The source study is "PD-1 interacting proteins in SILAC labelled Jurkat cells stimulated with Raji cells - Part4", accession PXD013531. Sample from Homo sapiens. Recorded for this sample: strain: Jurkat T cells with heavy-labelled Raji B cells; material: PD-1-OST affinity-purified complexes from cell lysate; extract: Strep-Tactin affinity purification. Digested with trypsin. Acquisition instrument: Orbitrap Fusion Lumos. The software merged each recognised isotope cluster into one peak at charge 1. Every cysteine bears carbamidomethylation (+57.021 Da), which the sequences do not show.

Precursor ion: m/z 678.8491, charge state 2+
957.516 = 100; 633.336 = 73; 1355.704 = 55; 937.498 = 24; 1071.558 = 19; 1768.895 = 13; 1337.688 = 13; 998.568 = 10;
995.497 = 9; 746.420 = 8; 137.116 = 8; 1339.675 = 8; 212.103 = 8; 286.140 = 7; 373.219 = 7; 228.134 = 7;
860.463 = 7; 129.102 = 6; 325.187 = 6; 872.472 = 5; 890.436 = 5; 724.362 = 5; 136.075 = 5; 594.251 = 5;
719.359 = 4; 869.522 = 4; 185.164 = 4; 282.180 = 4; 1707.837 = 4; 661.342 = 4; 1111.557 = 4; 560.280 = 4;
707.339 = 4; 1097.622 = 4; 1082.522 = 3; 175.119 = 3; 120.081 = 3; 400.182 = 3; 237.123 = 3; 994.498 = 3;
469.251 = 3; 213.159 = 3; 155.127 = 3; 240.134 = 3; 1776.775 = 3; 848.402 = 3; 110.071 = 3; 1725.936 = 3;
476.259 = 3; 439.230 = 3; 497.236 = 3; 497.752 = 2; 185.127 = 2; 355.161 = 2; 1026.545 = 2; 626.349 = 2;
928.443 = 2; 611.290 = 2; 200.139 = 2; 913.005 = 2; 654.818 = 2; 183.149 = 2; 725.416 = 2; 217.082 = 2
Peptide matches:
  GDINPNIPYPTR, almost certain, 99%
Modified residues: none; Chemical formula: C60H93N17O19; Precursor error: +0.2 ppm; Share of listed intensity explained: 51%; Backbone bonds with an ion: 7 of 11; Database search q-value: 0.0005; Source protein: Carnitine O-palmitoyltransferase 1, liver isoform (CPT1A, P50416); Position in protein: 506-517; Species: Homo sapiens; Neutral mass: 1355.684 Da
Identified fragments: 136.075 -> Y immonium; 175.119 -> y1; 200.139 -> internal IN-CO; 212.103 -> internal NP; 228.134 -> internal IN; 286.140 -> b3; 325.187 -> internal INP; 373.219 -> y3; 400.182 -> b4; 439.230 -> internal INPN; 497.236 -> b5; 594.251 -> b6-NH3; 633.336 -> y5; 707.339 -> b7-NH3; 724.362 -> b7; 746.420 -> y6; 860.463 -> y7; 957.516 -> y8; 1071.558 -> y9